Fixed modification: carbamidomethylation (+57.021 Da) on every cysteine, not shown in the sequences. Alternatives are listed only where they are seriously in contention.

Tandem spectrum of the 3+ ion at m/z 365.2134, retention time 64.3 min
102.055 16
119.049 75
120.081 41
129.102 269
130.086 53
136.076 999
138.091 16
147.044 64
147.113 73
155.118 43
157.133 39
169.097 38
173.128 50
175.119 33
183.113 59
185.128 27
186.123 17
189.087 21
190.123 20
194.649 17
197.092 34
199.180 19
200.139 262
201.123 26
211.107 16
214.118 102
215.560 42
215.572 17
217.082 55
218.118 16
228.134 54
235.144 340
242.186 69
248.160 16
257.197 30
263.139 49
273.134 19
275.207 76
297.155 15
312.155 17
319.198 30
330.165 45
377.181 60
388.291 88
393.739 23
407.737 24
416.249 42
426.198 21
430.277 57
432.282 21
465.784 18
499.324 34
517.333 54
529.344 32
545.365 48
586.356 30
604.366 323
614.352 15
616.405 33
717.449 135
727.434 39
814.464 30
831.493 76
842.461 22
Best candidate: YVNLSELKK [99%]
Mods: none
Share of listed intensity explained: 79%
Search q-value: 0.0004
Annotation: 147.113 -> y1, 275.207 -> y2, 388.291 -> y3, 194.649 -> y3^2, 517.333 -> y4, 604.366 -> y5, 717.449 -> y6, 831.493 -> y7, 416.249 -> y7^2, 465.784 -> y8^2, 263.139 -> b2, 377.181 -> b3, 129.102 -> y1-18, 130.086 -> y1-17, 257.197 -> y2-18, 499.324 -> y4-18, 586.356 -> y5-18, 814.464 -> y7-17, 407.737 -> y7-17^2, 235.144 -> a2, 173.128 -> internal-LS-28, 183.113 -> internal-LS-18, 186.123 -> internal-VN-28, 189.087 -> internal-SE-28, 200.139 -> internal-NL-28, 201.123 -> internal-LS, 214.118 -> internal-VN, 217.082 -> internal-SE, 228.134 -> internal-NL, 242.186 -> internal-LK, 312.155 -> internal-LSE-18, 330.165 -> internal-LSE, 102.055 -> E immonium, 136.076 -> Y immonium

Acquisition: Experimental condition: organism: microbial mat metagenome (Epsilon- and Gammaproteobacteria); material: filamentous microbial biofilm; setting: shallow-water marine gas vent, about 3 m depth; extract: total protein, Laemmli buffer and urea, in-gel trypsin digest; method: label-free nanoLC-MS/MS, C18, Q Exactive HF, data-dependent acquisition. The protease used was trypsin.